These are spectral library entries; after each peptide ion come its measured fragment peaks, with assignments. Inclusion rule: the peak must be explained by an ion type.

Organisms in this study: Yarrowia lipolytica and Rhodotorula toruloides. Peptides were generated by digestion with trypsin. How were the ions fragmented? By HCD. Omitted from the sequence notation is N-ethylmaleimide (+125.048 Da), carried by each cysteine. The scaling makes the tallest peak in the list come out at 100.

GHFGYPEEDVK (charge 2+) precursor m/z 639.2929
110.071 5 imm(H)
129.102 9 y1-H2O+
130.086 6 y1-NH3+
136.076 3 imm(Y)
147.113 14 y1+
167.093 20 a2+
195.088 100 b2+
199.108 1 internal-PE-CO
227.103 4 internal-PE
228.171 2 y2-H2O+
245.075 1 internal-ED
246.181 27 y2+
285.134 2 internal-HF
324.146 7 b3-H2O+
342.157 30 b3+
356.145 4 internal-PEE
361.209 6 y3+
368.160 1 internal-FGY
399.178 8 b4+
471.173 17 internal-PEED
472.243 2 y4-H2O+
490.251 6 y4+
534.246 13 a5+
544.235 1 b5-H2O+
562.241 22 b5+
570.243 5 internal-PEEDV
610.785 7 y10++
698.337 3 y6-H2O+
716.347 42 y6+
788.335 2 b7+
879.410 9 y7+
936.431 45 y8+
1032.404 18 b9+
1083.498 75 y9+
1103.483 2 a10+
1131.476 6 b10+
Confidence: near certain